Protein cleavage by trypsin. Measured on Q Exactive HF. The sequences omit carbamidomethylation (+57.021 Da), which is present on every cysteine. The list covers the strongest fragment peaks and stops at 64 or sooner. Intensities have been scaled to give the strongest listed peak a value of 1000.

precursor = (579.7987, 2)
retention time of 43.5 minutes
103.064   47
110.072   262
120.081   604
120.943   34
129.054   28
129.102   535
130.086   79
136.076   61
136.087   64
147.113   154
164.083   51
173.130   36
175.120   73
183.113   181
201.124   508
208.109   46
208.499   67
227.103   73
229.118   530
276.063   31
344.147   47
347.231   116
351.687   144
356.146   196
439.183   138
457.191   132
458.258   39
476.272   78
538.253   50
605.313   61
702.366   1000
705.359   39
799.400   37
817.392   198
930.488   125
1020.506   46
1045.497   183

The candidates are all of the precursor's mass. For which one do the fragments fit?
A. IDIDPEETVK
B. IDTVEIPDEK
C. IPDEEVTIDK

Pick A, IDIDPEETVK.

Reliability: 99%
Peak annotations: 129.10 (y1-18); 130.09 (y1-17); 147.11 (y1); 201.12 (a2); 227.10 (int PE); 229.12 (b2); 344.15 (int DID); 347.23 (y3); 351.69 (y6(2+)); 356.15 (int PEE); 457.19 (int PEET); 458.26 (y4-18); 476.27 (y4); 605.31 (y5); 702.37 (y6); 817.39 (y7); 930.49 (y8); 1045.50 (y9)